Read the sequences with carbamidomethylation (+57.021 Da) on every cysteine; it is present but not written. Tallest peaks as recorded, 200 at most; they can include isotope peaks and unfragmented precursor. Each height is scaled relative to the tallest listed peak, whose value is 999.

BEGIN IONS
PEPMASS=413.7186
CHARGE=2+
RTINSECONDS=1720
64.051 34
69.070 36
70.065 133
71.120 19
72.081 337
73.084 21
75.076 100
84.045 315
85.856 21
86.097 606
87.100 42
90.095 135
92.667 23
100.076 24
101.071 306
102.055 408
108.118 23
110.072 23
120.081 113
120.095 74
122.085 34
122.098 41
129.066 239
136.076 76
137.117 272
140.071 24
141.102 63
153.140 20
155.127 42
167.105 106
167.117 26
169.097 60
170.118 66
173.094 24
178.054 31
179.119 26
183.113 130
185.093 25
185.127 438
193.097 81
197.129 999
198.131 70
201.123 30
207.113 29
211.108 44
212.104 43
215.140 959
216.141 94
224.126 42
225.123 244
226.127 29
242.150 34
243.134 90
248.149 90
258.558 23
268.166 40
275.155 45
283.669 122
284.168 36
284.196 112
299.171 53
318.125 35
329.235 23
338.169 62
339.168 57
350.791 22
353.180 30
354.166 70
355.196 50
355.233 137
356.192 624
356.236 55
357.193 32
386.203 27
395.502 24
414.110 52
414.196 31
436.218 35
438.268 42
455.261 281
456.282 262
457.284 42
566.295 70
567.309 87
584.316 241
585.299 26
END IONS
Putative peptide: EIEVGGGR[Label:13C(6)15N(4)]
Probability: 99%
Mods: a heavy SILAC label on R8
Calculated mass: 825.4220 Da
Precursor error: +0.8 ppm
Intensity explained: 47%
Cleavages seen: 6 of 7
Protein: Small ribosomal subunit protein eS7 (RPS7, P62081)
Organism: Homo sapiens
Ion assignments: 72.08 = Imm-V; 73.08 = Imm-V iso1; 84.05 = Imm-E-H2O; 86.10 = Imm-L/I; 87.10 = Imm-L/I iso1; 102.06 = a1; 167.12 = y1-H2O; 185.13 = y1; 215.14 = a2; 216.14 = a2 iso1; 225.12 = b2-H2O; 226.13 = b2-H2O iso1; 242.15 = y2; 243.13 = b2; 299.17 = y3; 339.17 = y4-NH3; 354.17 = b3-H2O; 356.19 = y4; 357.19 = y4 iso1; 455.26 = y5; 566.30 = y6-H2O

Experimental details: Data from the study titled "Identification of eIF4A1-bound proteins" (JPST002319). Biological source: Homo sapiens. The study identifies proteins bound to the translation initiation factor eIF4A1 in HEK293 cells. Lysates from unlabelled naive cells and heavy-labelled cells expressing SBP-tagged eIF4A1 were subjected to streptavidin pulldown and pooled for a single SILAC LC-MS/MS analysis. Recorded for this sample: strain: HEK293; material: cells; extract: streptavidin pulldown; silac mix: light naive cells vs heavy SBP-tagged eIF4A1-expressing cells. The protease here was trypsin. Tandem mass spectra were obtained on Q Exactive.